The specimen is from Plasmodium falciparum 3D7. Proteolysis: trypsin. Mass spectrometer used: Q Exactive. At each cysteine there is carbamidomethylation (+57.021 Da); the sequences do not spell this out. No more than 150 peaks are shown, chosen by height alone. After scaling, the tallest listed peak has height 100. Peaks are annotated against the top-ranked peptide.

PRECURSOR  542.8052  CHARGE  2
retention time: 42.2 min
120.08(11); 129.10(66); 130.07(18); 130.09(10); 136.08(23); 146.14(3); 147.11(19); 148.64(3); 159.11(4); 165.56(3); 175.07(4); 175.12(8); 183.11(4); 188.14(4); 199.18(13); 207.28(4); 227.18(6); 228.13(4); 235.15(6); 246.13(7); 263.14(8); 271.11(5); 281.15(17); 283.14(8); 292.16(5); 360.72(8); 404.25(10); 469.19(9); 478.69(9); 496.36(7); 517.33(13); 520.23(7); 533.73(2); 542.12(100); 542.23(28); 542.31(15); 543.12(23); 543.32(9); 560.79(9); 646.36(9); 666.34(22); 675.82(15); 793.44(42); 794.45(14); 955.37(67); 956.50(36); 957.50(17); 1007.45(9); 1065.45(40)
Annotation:
m/z 120.08: imm(F)
m/z 129.10: y1-H2O
m/z 130.09: y1-NH3
m/z 136.08: imm(Y)
m/z 147.11: y1
m/z 292.16: b2
m/z 404.25: y4
m/z 517.33: y5
m/z 646.36: y6
m/z 793.44: y7
m/z 956.50: y8
m/z 957.50: y8 iso1
Rank 1: KYFEIGSLK
Assignment confidence: secure, 99%
Modifications: none | Elemental formula: C52H81N11O14 | Monoisotopic mass: 1083.5964 Da | Bond coverage: 6 of 8 | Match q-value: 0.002 | Protein match: Cytoadherence linked asexual protein 9 (PF3D7_0935800, Q8I2G2) | Protein positions: 275-283 | Organism: Plasmodium falciparum | Neutral mass: 1083.596 Da